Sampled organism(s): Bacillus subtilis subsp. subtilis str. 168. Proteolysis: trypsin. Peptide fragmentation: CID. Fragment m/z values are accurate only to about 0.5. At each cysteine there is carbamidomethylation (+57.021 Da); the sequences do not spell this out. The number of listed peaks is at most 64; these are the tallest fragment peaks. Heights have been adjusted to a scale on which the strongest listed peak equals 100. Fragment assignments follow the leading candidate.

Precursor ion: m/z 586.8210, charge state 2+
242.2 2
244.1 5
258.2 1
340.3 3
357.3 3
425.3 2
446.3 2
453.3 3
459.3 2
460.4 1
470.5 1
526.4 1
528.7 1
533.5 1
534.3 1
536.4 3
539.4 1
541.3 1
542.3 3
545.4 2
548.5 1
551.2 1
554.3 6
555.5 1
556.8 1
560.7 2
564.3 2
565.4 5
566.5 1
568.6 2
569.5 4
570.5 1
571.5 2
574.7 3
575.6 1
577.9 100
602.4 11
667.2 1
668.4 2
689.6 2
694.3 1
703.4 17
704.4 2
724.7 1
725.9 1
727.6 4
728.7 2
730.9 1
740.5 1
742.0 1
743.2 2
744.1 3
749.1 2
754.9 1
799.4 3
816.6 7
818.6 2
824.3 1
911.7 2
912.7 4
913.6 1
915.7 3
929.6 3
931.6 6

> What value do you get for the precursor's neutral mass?
First m/z − 1.00728, then × 2: 1171.627 Da.

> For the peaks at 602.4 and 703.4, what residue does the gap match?
Here the gap is 101.0, a match for threonine (T) with its residue mass of 101.0.

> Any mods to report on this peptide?
No, there is none to report.

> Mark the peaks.
y(2) +PK	244.1
y(6)	602.4
y(7) +T	703.4
y(9) +VI	915.7
b(9)	929.6
b(4)-NH3	453.3
b(8)-NH3	799.4
prec-H2O++	577.9
y(7) iso1	704.4

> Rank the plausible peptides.
QEVITGGMIPK
Match confidence: 99%